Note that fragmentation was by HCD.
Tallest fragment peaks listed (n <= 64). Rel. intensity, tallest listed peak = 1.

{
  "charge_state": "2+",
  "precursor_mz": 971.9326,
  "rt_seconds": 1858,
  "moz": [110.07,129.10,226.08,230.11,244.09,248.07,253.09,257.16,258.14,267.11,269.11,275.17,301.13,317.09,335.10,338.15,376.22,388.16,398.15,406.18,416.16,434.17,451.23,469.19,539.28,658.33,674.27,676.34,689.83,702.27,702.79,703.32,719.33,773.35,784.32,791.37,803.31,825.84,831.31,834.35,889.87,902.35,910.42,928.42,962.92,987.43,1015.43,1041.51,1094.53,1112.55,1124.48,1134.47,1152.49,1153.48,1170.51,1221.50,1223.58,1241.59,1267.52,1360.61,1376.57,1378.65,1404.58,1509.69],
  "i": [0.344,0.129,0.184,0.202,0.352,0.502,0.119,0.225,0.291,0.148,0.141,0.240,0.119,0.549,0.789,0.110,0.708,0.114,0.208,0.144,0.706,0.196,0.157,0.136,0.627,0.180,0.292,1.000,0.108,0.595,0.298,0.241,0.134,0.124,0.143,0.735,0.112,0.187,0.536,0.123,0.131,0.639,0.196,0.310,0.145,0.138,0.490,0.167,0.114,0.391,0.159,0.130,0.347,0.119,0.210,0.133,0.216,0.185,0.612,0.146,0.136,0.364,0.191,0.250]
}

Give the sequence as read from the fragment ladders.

The precursor at m/z 971.9326, charge 2+, has a neutral mass of 1941.851 Da.

Series: y; read from: C-terminus; start: water plus a proton (19.018):
y2 275.17: +256.15 = a gap (could be K + Q, in either order)
y3 376.22: +101.05 = T
y4 539.28: +163.06 = Y
y5 676.34: +137.06 = H
y6 791.37: +115.03 = possibly D
y7 928.42: +137.05 = H
y8 1041.51: +113.09 = L/I
y9 1112.55: +71.04 = A
y10 1241.59: +129.04 = E
y11 1378.65: +137.06 = H
y12 1509.69: +131.04 = M
Last y ion to MH+: 433.17 = an unread stretch

The b ladder begins at 1.007 (a proton) and is read from the N-terminus:
b2 248.07: +247.06 = a gap (could be C(+57.02) + S, in either order)
b3 335.10: +87.03 = S
b4 434.17: +99.07 = V
b6 702.27: +268.10 = a gap (could be H + M, in either order)
b7 831.31: +129.04 = E
b8 902.35: +71.04 = A
b9 1015.43: +113.08 = L/I
b10 1152.49: +137.06 = H
b11 1267.52: +115.03 = possibly D
b12 1404.58: +137.06 = H

Partial sequence: <247.06>SVMHEALH<115.03>HYT<256.15>. I and L are not distinguished.

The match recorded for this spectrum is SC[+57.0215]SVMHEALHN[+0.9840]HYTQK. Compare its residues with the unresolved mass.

SC[+57.0215] accounts for the 247.06 gap (calc. 247.063).
N[+0.9840] accounts for the 115.03 gap (calc. 115.027).
QK accounts for the 256.15 gap (calc. 256.154).
The peptide's calculated mass is 1941.846 Da.

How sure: 99%
What each peak is:
  676.34 y5
  335.10 b3
  791.37 y6
  376.22 y3
  416.16 b4-H2O
  902.35 b8
  539.28 y4
  1267.52 b11
  702.27 b6
  317.09 b3-H2O
  831.31 b7
  248.07 b2
  1015.43 b9
  1112.55 y9
  1378.65 y11
  1152.49 b10
  110.07 immonium H
  928.42 y7
  702.79 b12++
  674.27 a6
  258.14 y2-NH3
  1509.69 y12
  275.17 y2
  257.16 y2-H2O
  1223.58 y10-H2O
  398.15 MHE internal
  230.11 TQ internal
  910.42 y7-H2O
  434.17 b4
  1404.58 b12
  825.84 b14-H2O++
  1241.59 y10
  658.33 y5-H2O
  1041.51 y8
  451.23 HEAL internal
  267.11 HE internal
  962.92 prec-H2O++
  406.18 a4
  784.32 b13++
  269.11 MH internal
  469.19 MHEA internal
  889.87 b15-H2O++
  129.10 y1-H2O
  773.35 y6-H2O
  253.09 HN[+0.9840] internal
  301.13 HY internal
  803.31 a7
  338.15 HEA internal
  689.83 y11++